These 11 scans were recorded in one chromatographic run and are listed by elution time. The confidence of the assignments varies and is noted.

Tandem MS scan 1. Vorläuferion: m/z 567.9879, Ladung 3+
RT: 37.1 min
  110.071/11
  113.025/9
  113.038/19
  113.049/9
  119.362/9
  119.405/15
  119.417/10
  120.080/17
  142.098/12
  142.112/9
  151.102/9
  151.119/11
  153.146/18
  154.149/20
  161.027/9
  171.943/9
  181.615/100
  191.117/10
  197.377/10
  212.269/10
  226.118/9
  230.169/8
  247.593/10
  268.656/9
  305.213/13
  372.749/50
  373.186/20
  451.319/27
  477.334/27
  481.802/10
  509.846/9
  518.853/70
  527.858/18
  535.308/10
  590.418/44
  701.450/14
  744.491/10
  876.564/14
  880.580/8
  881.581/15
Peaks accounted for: -
Suggested sequence: unassigned

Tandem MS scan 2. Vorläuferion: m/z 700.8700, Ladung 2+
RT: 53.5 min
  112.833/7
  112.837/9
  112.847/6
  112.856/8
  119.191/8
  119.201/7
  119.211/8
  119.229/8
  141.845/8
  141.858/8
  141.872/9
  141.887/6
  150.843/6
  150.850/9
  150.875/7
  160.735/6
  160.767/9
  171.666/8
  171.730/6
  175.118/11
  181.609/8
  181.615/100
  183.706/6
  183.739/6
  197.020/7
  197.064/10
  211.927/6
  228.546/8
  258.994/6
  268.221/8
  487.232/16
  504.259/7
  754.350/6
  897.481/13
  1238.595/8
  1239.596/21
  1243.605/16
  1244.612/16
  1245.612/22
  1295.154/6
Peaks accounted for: 175.118: y1 +R; 504.259: y4 +PTM; 897.481: b6; 487.232: y4-NH3
Suggested sequence: [TMTpro]-SMFAGVPTMR
Certainty: tentative, 60%

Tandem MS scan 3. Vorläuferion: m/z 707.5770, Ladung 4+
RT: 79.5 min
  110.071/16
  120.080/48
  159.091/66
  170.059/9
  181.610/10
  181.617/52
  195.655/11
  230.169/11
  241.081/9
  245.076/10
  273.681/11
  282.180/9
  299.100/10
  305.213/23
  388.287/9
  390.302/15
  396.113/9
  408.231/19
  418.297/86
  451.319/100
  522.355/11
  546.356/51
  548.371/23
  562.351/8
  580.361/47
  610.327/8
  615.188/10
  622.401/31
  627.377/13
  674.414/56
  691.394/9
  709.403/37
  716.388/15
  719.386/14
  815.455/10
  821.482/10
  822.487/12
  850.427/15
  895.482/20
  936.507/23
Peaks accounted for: -
Suggested sequence: no confident match

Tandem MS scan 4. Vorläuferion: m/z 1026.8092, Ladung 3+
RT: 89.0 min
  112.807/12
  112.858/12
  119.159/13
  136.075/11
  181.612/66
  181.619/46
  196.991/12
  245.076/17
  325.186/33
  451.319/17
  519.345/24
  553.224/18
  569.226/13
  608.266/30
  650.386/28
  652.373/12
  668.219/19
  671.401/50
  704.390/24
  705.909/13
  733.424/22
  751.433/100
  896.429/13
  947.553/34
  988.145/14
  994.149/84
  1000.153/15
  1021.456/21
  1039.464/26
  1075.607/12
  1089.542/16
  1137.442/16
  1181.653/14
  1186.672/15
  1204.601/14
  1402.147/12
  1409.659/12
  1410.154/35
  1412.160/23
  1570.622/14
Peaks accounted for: -
Suggested sequence: no peptide assigned

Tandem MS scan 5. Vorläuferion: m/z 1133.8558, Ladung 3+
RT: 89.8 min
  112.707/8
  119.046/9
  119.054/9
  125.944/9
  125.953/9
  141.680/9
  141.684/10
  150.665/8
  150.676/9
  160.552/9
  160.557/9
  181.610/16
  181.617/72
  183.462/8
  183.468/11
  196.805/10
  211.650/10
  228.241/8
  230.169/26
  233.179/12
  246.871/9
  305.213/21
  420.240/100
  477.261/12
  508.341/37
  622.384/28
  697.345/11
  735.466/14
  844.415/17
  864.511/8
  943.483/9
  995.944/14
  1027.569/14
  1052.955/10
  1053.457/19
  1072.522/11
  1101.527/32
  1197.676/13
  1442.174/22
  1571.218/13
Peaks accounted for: -
Suggested sequence: unknown

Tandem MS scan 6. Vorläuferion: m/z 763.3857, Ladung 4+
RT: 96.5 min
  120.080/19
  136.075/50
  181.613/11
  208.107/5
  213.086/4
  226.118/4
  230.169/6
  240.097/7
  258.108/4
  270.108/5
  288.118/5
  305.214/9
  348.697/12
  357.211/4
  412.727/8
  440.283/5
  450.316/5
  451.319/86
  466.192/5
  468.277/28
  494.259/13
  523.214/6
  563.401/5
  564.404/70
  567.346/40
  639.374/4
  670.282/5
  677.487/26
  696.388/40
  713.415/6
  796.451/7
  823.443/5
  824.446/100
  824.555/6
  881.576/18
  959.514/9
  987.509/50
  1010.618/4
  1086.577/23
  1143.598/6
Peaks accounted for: -
Suggested sequence: not identified

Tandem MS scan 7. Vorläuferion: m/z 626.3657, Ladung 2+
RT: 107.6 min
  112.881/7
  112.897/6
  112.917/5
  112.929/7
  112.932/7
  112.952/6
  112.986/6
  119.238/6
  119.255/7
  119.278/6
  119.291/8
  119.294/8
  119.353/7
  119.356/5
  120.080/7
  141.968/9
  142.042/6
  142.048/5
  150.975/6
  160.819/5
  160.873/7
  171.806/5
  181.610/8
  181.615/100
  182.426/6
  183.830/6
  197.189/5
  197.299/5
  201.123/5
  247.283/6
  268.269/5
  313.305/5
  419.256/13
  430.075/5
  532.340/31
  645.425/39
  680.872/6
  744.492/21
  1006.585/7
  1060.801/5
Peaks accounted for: 419.256: b1 +[TMTpro]-N; 532.340: b2 +L; 1006.585: b6; 120.080: imm(F)
Suggested sequence: [TMTpro]-NLNRGFAR
Certainty: speculative, 25%

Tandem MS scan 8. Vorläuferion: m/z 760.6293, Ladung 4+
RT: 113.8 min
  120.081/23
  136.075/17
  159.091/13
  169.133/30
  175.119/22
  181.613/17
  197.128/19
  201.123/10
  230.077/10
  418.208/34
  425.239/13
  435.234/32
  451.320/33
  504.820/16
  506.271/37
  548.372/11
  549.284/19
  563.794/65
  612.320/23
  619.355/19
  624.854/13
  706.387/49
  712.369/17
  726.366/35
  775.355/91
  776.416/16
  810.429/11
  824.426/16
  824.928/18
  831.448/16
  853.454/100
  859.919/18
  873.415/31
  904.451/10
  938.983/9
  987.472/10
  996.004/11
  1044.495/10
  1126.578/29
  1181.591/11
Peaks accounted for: -
Suggested sequence: unknown

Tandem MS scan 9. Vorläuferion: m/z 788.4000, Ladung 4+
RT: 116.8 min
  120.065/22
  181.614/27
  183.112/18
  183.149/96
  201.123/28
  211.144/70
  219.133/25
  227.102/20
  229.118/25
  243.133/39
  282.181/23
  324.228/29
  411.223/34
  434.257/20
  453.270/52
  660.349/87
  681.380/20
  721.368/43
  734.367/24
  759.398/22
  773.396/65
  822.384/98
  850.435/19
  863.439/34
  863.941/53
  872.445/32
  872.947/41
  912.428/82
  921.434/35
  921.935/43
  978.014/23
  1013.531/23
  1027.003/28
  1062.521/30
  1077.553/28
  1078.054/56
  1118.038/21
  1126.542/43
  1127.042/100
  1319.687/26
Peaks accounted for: 734.367: b9++
Suggested sequence: [TMTpro]-FHEVLQS[Phospho]LEEAEPVEEASPPPK[TMTpro]
Certainty: speculative, 20%
Not ruled out: [TMTpro]-HTPLFPIDDAYMGM[Oxidation]C[Carbamidomethyl]LGARRPGAQR [speculative, 20%]; [TMTpro]-FHEVLQSLEEAEPVEEAS[Phospho]PPPK[TMTpro] [speculative, 10%]

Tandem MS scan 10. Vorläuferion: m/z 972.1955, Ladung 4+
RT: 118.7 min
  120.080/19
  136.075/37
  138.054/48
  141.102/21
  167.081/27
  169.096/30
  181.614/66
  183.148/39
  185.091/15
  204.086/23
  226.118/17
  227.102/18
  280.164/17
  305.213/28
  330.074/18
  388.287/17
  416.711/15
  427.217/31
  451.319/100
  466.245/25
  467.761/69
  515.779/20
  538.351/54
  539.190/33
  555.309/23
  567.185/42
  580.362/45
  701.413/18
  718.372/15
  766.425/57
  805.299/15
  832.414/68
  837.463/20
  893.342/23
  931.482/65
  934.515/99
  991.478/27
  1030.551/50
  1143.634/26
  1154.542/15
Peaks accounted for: 451.319: y1 +K[TMTpro]; 580.362: y2 +E; 766.425: y4 +GE; 555.309: b2 +[TMTpro]-SY; 934.515: y6-H3PO4; 467.761: y6-H3PO4++; 120.080: imm(F); 136.075: imm(Y); 305.213: tag ion
Suggested sequence: [TMTpro]-SYSTSS[Phospho]PIEEDFEGIQGAFAQPQVS[Phospho]GEEK[TMTpro]
Certainty: tentative, 40%
Not ruled out: [TMTpro]-SYSTS[Phospho]SPIEEDFEGIQGAFAQPQVS[Phospho]GEEK[TMTpro] [speculative, 10%]
The doubt is over which residue is modified.

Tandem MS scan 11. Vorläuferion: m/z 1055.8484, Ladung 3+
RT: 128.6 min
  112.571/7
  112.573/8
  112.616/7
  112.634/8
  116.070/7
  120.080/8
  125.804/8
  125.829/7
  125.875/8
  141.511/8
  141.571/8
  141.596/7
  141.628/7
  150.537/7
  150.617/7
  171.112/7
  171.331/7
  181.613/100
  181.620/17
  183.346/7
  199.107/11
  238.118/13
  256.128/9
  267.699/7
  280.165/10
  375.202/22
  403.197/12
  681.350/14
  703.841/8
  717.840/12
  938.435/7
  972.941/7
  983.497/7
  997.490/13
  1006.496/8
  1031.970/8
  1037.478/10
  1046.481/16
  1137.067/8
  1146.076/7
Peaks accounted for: 116.070: y1 +P; 681.350: b3 +[TMTpro]-NFD; 717.840: b9++; 938.435: b13++; 403.197: y4-H2O; 972.941: b14-H2O++; 1037.478: b15-NH3++; 120.080: imm(F)
Suggested sequence: [TMTpro]-NFDGY[Phospho]RSPLPTNESQPLSLFPTGFP
Certainty: speculative, 30%
Not ruled out: [TMTpro]-NFDGYRS[Phospho]PLPTNESQPLSLFPTGFP [speculative, 30%]
The doubt is over which residue is modified.

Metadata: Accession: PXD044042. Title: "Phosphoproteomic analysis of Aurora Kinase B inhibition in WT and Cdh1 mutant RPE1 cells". Species sampled: Homo sapiens. Sample details: strain: RPE1; material: cells; tmt mix: wild type and Cdh1 mutant, barasertib and untreated. Cleavage enzyme: trypsin. MS2 spectra: HCD, acquired on Orbitrap Eclipse.